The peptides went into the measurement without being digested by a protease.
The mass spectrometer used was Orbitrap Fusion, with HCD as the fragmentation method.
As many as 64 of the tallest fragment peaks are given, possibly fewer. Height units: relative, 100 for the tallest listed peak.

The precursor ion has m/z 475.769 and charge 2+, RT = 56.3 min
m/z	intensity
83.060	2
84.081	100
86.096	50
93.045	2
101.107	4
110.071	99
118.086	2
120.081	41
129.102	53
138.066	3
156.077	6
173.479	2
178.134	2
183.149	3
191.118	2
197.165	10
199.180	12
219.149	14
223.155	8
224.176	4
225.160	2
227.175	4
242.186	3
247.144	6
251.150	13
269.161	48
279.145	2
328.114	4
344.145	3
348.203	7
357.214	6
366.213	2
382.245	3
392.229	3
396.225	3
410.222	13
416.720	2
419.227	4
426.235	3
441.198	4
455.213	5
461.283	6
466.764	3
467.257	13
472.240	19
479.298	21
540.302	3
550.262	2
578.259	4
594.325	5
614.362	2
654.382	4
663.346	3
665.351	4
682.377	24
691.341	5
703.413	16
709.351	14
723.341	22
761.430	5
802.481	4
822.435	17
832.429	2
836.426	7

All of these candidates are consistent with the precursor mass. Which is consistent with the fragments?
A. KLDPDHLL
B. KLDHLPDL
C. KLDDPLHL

C = KLDDPLHL. b and y ion matches: 7 for A, 6 for B and 11 for C.

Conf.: 99%
Assigned peaks:
269.161,y2
382.245,y3
479.298,y4
594.325,y5
709.351,y6
822.435,y7
242.186,b2
357.214,b3
472.240,b4
682.377,b6
410.222,b7++
251.150,y2-H2O
691.341,y6-H2O
224.176,b2-H2O
225.160,b2-NH3
455.213,b4-NH3
665.351,b6-NH3
101.107,a1
654.382,a6
466.764,precursor-H2O++
467.257,precursor-NH3++
328.114,int. DDP
344.145,int. LDD
348.203,int. PLH
441.198,int. LDDP
84.081,K-NH3 immonium
86.096,L/I immonium
110.071,H immonium